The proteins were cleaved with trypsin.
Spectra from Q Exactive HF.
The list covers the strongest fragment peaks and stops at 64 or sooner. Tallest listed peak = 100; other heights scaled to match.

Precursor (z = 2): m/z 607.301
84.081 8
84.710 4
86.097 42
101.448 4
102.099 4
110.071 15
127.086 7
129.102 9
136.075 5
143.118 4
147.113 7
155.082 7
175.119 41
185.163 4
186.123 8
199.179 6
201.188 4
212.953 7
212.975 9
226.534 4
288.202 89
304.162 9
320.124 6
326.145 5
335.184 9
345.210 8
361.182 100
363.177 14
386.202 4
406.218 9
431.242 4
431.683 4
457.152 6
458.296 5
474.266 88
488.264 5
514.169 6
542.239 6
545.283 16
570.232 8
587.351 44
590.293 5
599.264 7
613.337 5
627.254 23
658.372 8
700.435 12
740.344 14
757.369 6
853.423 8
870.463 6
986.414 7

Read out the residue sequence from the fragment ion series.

With a charge of 2+, the precursor at m/z 607.301 amounts to 1212.587 Da as a neutral molecule.

For the y series, read from the C-terminus and start from water plus a proton (19.018):
y1 175.119: +156.101 = R
y2 304.162: +129.043 = E
y3 361.182: +57.020 = G
y4 474.266: +113.084 = L/I
y5 587.351: +113.085 = L/I
y6 700.435: +113.084 = L/I
Interval from the last y ion to the full peptide (MH+): 513.16 = a gap that this step does not resolve

From a start of one proton (1.007), the b ions read from the N-terminal end:
b2 155.082: +154.075 = a gap consistent with G + P
b4 363.177: +208.095 = a gap consistent with A + H
b5 514.169: +150.992 = C(+47.98)
b6 627.254: +113.085 = L/I
b7 740.344: +113.090 = L/I
b8 853.423: +113.079 = L/I
The gap from the last b ion to the whole peptide (MH+, less water) is 342.16, which corresponds to a gap consistent with R + W

Result: [gap 154.075][gap 208.095]C(triox)LLLGER, incomplete where a mass is shown. L is written for L/I.

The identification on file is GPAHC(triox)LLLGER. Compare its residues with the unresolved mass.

Gap 154.075 -> GP (154.074)
Gap 208.095 -> AH (208.096)
Calculated mass 1212.592 Da; observed 1212.587 Da.

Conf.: high
What each peak is: 175.119 -> y(1); 304.162 -> y(2); 361.182 -> y(3); 474.266 -> y(4); 587.351 -> y(5); 700.435 -> y(6); 155.082 -> b(2); 363.177 -> b(4); 514.169 -> b(5); 627.254 -> b(6); 740.344 -> b(7); 853.423 -> b(8); 127.086 -> a(2); 335.184 -> a(4); 599.264 -> a(6); 457.152 -> internal PAHC(triox); 570.232 -> internal PAHC(triox)L; 86.097 -> imm. L/I; 110.071 -> imm. H